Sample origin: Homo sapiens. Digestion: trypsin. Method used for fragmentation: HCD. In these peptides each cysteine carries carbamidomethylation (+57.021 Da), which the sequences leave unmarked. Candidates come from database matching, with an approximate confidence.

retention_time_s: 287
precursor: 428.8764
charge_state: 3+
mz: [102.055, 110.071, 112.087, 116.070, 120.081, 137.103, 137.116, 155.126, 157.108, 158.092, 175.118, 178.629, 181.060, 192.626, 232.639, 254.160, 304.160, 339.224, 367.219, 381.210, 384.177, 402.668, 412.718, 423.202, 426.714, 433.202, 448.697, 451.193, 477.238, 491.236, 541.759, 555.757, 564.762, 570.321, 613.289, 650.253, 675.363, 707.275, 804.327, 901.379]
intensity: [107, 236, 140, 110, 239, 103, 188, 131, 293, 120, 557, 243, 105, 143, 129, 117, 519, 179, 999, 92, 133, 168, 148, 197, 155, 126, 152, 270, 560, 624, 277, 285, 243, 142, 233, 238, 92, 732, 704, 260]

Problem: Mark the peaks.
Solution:
mz,ion
175.118,y1 +R
304.160,y2 +E
433.202,y3 +E
650.253,y5 +GC
707.275,y6 +G
804.327,y7 +P
402.668,y7++
901.379,y8 +P
451.193,y8++
564.762,y10++ +RA
157.108,b2++ +RR
192.626,b3++ +A
426.714,b8++
491.236,b9++ +E
555.757,b10++ +E
158.092,y1-NH3
367.219,b3-NH3
232.639,b4-NH3++
675.363,b7-NH3
423.202,parent-NH3+++
102.055,Imm-E
112.087,Imm-R-NH3

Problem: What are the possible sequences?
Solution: RRAPPGGCEER
Estimated confidence: 0.99
Close rivals: none

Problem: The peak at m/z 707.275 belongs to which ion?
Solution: The ion observed at m/z 707.275 is y6. It represents the last 6 residues (GGCEER), charge 1+.

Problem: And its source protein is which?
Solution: Exosome complex component MTR3 (EXOSC6, Q5RKV6), residues 110 to 120.